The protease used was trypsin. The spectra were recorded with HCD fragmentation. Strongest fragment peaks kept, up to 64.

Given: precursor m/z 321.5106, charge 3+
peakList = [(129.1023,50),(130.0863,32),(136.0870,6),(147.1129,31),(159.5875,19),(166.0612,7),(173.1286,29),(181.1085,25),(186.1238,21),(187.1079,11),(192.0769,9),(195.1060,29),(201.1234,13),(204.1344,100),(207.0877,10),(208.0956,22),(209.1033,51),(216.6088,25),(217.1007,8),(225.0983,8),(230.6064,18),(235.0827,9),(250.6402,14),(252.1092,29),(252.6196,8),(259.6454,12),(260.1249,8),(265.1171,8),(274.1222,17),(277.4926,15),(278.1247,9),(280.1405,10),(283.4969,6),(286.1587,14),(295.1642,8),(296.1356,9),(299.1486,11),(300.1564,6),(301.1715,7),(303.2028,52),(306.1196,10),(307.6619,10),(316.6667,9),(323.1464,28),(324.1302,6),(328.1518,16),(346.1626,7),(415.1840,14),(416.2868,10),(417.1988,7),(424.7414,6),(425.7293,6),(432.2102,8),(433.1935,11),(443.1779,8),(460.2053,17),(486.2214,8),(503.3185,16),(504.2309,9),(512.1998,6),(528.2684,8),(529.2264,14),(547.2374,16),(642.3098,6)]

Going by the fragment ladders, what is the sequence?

From precursor m/z 321.5106 and charge 3+, the neutral mass comes to 961.510 Da.

We read the y series from the C-terminus, starting from water plus a proton (19.018):
y1 147.1129: +128.0951 = K
y2 204.1344: +57.0215 = G
y3 303.2028: +99.0684 = V
y4 416.2868: +113.0840 = L/I
y5 503.3185: +87.0317 = S
Gap from the last y ion to MH+: 459.20 = a stretch that the mass alone does not identify

Series: b; read from: N-terminus; start: a proton (1.007):
b2 252.1092: +251.1019 = a gap (could be H + N, in either order)
b3 323.1464: +71.0372 = A
b4 460.2053: +137.0589 = H
b5 547.2374: +87.0321 = S

Partial sequence: [gap 251.1019]AHSLVGK. L is written for L/I.

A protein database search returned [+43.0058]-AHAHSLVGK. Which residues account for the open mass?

251.1019: [+43.0058]-AH, 251.102 by calculation
Calculated mass 961.509 Da; observed 961.510 Da.

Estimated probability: 0.99
Peak labels:
y1	147.1129
y2	204.1344
y3	303.2028
y4	416.2868
y5	503.3185
y8^2	424.7414
y8^3	283.4969
b2	252.1092
b3	323.1464
b4	460.2053
b4^2	230.6064
b5	547.2374
b5^2	274.1222
y1-18	129.1023
y1-17	130.0863
y2-18	186.1238
y2-17	187.1079
b5-18	529.2264
b5-18^2	265.1171
b6-18	642.3098
a4	432.2102
internal AHS-18	278.1247
internal AHS	296.1356
internal HAH	346.1626
internal HAHS	433.1935